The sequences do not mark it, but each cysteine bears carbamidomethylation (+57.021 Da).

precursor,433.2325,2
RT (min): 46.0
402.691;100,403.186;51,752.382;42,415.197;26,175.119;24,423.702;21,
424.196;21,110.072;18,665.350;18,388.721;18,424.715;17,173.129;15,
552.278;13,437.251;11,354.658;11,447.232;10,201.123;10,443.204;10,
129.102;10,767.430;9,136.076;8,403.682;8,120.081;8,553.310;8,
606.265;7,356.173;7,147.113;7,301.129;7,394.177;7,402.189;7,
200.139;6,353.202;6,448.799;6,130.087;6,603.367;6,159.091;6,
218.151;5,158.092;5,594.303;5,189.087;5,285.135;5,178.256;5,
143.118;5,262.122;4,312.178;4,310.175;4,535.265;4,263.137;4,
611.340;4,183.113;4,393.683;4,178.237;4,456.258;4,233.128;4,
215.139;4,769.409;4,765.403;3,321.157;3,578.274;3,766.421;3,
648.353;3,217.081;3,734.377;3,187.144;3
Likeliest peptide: LSAFHYK (secure, 99%)
Chemical formula: C42H60N10O10; Calculated mass: 864.4494 Da; Explained intensity: 29%; Order taken from the database: none
Ions assigned:
- y1, 147.113
- y2, 310.175
- y3, 447.232
- y4, 594.303
- y5, 665.350
- y6, 752.382
- b2, 201.123
- y1-18, 129.102
- y1-17, 130.087
- b2-18, 183.113
- a2, 173.129
- p-17(2+), 424.715
- int AFH, 356.173
- int SAFH, 443.204
- H immonium, 110.072
- F immonium, 120.081
- Y immonium, 136.076

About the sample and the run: The analysed material came from Moorella thermoacetica ATCC 39073. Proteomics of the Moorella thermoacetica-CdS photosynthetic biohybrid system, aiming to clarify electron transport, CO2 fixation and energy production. Experimental condition: strain: ATCC 39073. Digested with trypsin. Instrument: Orbitrap Fusion Lumos, HCD.